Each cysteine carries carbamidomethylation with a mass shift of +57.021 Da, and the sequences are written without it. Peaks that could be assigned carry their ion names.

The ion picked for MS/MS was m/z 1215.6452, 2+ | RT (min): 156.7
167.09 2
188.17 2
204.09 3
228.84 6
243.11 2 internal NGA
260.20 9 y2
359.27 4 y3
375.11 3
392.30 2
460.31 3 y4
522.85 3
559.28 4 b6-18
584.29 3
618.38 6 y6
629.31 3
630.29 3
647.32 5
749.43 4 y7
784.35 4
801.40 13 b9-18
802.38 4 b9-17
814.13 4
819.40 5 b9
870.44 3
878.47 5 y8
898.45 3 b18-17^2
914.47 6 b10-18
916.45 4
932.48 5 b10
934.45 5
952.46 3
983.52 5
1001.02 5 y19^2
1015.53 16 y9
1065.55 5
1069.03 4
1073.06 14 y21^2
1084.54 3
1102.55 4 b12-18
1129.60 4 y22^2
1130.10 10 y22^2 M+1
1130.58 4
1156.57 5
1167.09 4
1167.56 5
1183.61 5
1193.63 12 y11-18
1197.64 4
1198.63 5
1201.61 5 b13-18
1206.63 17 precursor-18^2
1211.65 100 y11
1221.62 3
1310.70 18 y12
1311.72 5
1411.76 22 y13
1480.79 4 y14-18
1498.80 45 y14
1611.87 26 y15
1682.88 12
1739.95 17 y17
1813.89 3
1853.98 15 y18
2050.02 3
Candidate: TAIGSFNGALSTVPVHEMGTTVIK
Est. probability: 0.99
Mods: none | Formula: C107H176N28O34S | Theoretical neutral mass: 2429.2624 Da | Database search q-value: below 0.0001 | Precursor neutral mass: 2429.276 Da

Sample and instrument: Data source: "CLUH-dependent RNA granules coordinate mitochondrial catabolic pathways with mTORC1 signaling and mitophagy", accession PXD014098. The material is from Mus musculus. Sample details: material: primary hepatocytes; genotype: liver-specific Cluh knockout. Proteins were subjected to digestion with trypsin. Spectra from Q Exactive, fragmentation method HCD.